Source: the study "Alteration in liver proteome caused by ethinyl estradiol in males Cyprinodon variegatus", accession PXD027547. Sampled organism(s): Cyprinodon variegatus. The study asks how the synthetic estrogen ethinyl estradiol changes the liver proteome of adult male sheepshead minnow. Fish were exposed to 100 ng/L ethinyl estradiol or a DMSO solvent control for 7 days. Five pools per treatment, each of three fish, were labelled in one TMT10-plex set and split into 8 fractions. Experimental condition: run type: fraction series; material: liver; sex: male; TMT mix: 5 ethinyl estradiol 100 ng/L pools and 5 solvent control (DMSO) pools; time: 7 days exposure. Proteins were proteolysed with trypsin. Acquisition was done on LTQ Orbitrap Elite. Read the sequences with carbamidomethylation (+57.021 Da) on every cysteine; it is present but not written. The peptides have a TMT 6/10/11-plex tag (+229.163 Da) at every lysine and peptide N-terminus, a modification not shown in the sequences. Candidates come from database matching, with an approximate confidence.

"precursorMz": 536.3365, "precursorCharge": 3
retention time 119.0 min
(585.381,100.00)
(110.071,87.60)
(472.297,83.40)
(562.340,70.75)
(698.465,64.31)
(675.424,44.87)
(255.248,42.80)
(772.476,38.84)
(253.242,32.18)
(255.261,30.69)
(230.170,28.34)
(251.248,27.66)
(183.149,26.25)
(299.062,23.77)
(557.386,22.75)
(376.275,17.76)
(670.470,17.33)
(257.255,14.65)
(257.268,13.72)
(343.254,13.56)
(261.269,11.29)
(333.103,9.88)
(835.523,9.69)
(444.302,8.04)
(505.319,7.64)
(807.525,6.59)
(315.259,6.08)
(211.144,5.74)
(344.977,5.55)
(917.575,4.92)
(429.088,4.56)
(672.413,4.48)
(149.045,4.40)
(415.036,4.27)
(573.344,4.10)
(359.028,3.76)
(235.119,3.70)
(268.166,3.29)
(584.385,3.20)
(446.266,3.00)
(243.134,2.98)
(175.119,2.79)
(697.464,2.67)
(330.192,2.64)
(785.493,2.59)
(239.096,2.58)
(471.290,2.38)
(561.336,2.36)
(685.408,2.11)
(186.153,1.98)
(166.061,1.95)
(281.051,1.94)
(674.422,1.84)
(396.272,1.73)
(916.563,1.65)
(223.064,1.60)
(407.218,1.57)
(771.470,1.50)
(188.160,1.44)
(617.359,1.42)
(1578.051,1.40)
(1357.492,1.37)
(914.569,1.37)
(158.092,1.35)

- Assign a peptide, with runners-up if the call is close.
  {"LELLHPLGEK": "99%"}

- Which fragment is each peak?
  m/z 585.381: b3
m/z 110.071: Imm-H
m/z 472.297: b2
m/z 562.340: y3
m/z 698.465: b4
m/z 675.424: y4
m/z 772.476: y5
m/z 230.170: cleaved tag
m/z 183.149: int PL-CO
m/z 557.386: a3
m/z 376.275: y1
m/z 670.470: a4
m/z 343.254: b1
m/z 835.523: b5
m/z 444.302: a2
m/z 505.319: y2
m/z 807.525: a5
m/z 315.259: a1
m/z 211.144: int PL
m/z 235.119: int HP
m/z 268.166: int PLG
m/z 446.266: y6-H2O++
m/z 243.134: int EL
m/z 914.569: b6-H2O

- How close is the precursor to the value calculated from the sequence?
  m/z (calc) = 536.3359; error = +1.1 ppm.